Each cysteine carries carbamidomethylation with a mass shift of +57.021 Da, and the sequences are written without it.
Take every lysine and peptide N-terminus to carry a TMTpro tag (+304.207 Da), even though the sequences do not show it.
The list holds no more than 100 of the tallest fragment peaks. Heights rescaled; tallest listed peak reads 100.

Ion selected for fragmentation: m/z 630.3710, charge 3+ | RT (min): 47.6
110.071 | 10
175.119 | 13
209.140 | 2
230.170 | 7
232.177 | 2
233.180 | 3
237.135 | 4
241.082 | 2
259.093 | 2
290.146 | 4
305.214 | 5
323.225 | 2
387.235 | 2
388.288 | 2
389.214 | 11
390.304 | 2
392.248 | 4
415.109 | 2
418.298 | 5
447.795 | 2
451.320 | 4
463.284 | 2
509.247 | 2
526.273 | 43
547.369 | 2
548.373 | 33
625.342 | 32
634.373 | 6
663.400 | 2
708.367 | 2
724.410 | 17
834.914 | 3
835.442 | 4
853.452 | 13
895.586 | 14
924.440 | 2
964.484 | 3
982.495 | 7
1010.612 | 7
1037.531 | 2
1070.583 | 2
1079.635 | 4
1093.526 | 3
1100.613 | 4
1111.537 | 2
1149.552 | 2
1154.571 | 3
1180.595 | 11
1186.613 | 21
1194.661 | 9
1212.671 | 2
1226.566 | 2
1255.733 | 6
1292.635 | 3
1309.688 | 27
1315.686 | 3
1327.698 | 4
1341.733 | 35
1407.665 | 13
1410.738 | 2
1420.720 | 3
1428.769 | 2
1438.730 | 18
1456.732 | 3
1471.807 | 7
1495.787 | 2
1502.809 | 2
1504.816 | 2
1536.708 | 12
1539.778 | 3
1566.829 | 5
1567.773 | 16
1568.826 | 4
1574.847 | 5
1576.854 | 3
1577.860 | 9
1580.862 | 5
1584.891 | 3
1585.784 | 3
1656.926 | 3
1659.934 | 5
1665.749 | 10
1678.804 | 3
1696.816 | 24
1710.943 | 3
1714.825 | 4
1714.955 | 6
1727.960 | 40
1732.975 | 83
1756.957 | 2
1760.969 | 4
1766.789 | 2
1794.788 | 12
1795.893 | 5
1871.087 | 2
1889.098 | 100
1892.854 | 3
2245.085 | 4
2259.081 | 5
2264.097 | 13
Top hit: ITDCKDPK, tentative, 55%
Matched peaks:
ion	m/z
tag ion	305.21
a1	390.30
b1	418.30
y1	451.32
y2	548.37
b3	634.37
y3	663.40
y5	1255.73
b6	1341.73
y7	1471.81
precursor	1889.10

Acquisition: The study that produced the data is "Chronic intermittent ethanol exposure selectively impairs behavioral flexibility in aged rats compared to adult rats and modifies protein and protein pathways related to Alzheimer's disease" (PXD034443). Taxonomy: Rattus norvegicus. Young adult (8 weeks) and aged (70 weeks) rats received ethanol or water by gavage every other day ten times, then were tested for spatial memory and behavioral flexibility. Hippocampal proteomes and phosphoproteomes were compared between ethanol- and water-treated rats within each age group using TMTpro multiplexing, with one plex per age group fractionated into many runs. Sample conditions: material: hippocampus; time: young adult (8 weeks old at start); tmt mix: ethanol gavage and water gavage rats; fraction: 8. Digestion: trypsin. Spectra from Q Exactive HF.